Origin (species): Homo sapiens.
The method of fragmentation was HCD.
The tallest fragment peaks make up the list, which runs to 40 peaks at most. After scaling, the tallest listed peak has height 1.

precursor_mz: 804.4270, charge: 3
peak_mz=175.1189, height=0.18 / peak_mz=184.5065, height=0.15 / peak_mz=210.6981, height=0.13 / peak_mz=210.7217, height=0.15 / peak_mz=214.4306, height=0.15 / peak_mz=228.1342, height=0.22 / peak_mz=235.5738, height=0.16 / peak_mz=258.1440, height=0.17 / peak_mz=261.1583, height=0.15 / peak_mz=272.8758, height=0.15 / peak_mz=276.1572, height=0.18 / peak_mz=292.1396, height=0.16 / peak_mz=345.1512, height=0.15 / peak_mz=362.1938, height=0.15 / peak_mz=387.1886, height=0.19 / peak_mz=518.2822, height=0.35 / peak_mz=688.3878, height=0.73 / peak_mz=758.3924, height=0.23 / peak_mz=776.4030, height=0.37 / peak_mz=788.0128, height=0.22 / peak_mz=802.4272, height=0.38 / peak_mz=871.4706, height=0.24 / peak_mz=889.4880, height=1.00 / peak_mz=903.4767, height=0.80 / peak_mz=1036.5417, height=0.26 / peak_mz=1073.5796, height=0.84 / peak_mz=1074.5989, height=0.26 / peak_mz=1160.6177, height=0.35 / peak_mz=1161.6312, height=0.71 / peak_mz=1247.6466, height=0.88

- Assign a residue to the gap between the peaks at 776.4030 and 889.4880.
  A residue mass of 113.0841, that of leucine or isoleucine (L/I), matches the observed gap of 113.0850.

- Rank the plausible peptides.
  (carb)-PHLANSILFQSSGLTNGIIEEK - 99%

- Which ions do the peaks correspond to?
  y2-H2O 258.1440, internal-LF 261.1583, y2 276.1572, y3-H2O 387.1886, y4 518.2822, y6 688.3878, b7-H2O 758.3924, b7 776.4030, y7 802.4272, b8-H2O 871.4706, b8 889.4880, y8 903.4767, y10 1073.5796, y11 1160.6177, y12 1247.6466

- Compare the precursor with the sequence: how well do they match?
  The theoretical m/z is 804.4237, which gives an error of +4.1 ppm.

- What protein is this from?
  Guanine nucleotide-binding protein-like 3 (GNL3, Q9BVP2), residues 446 to 467.

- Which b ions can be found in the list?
  b7 and b8.